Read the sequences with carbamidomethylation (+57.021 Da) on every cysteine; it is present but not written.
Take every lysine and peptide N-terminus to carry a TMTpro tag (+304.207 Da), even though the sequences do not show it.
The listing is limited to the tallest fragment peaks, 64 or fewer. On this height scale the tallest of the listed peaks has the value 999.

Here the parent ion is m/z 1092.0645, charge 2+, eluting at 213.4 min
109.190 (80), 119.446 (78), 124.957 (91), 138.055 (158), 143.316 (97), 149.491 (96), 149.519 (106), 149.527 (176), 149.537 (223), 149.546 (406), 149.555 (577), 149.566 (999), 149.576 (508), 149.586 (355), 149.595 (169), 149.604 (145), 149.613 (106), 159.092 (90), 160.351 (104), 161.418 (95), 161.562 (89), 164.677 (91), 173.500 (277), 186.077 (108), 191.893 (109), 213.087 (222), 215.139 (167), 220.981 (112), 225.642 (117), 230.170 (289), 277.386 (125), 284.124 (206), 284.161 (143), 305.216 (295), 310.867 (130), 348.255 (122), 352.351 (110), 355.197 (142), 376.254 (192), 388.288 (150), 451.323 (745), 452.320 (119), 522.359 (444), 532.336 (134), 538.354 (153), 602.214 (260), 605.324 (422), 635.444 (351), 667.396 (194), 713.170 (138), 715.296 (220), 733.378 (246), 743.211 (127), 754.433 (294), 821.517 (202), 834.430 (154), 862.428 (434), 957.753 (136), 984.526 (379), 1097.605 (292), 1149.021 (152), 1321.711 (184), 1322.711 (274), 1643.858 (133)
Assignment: ANDQEPCGWWLAK (confidence 99%)
Modifications: only the fixed ones; Precursor error: +0.8 ppm; Backbone bonds with an ion: 8 of 12; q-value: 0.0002; Protein match: RNA-binding protein FXR1 (Fxr1, Q61584); Taxon: Mus musculus; Observed mass: 2182.114 Da; Stretches of unproven order: N2-D3, P6-W9
Fragment annotation:
imm(W) 159.092
tag ion 305.216
a1 348.255
b1 376.254
y1 451.323
y2 522.359
b3 605.324
y3 635.444
b4 733.378
y4 821.517
a5 834.430
b5 862.428
y8 1321.711
y8 M+1 1322.711

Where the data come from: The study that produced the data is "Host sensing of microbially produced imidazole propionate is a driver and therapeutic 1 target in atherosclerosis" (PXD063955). The sample analysed here came from Mus musculus. Enzymatic digestion was performed using trypsin. Spectra from Orbitrap Fusion, fragmentation method HCD.